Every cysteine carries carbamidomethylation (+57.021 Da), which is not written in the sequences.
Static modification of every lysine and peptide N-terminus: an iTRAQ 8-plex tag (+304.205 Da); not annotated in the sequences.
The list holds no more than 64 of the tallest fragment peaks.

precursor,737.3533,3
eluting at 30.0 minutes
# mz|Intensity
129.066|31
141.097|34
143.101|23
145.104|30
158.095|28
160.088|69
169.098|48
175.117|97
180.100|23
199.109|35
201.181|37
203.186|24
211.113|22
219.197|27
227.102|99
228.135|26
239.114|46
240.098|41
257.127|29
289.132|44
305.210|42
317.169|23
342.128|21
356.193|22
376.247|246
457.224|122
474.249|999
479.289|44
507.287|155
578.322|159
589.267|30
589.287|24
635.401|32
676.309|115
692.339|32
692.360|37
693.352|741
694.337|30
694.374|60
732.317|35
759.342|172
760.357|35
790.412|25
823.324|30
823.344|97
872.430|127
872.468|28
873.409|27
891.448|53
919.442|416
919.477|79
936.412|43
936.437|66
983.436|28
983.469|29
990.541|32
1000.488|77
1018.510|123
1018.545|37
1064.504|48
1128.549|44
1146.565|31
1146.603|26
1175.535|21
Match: AMADPEVQQIM[Oxidation]SDPAMR
Assignment confidence: very strong
Chemical formula: C84[13C]7H152N25[15N]O31S3
Calculated monoisotopic mass: 2209.0484 Da
Intensity explained: 79%
Bonds covered: 14 of 16
Organism: Mus musculus
Residues whose order the peaks leave open: P14-M16
Peaks accounted for:
474.25 y(4)
693.35 b(4)
919.44 b(6)
376.25 b(1)
759.34 y(13) 2+
578.32 b(3)
507.29 b(2)
872.43 y(8)-CH4SO
1018.51 b(7)
457.22 y(4)-NH3
676.31 y(6)
227.10 internal PE
175.12 y(1)
823.34 y(7)
1000.49 b(7)-H2O
936.44 y(8)
891.45 a(6)
1064.50 y(9)
169.10 internal PA
289.13 y(2)-NH3
1128.55 b(8)-H2O
479.29 a(2)
305.21 whole tag
1146.57 b(8)
589.27 y(5)
158.10 y(1)-NH3
790.41 b(5)
356.19 internal VQQ
342.13 internal DPE
1175.54 y(10)-NH3

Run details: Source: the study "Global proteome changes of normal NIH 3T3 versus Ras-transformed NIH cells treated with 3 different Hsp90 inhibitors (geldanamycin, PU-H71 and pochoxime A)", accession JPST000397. The sample is from Mus musculus. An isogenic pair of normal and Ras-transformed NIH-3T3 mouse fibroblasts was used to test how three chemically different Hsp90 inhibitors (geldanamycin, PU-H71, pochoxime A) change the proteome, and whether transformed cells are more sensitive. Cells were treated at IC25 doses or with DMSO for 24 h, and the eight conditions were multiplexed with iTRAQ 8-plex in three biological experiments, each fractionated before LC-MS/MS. Sample conditions: material: cultured fibroblast cells; time: 24 h treatment; medium: DMEM with 10% fetal bovine serum; mixed in run: normal NIH-3T3 and Ras-transformed NIH-3T3 cells treated with vehicle (DMSO), geldanamycin, PU-H71 or pochoxime A. The digest was prepared with trypsin. The spectra were recorded on TripleTOF 5600.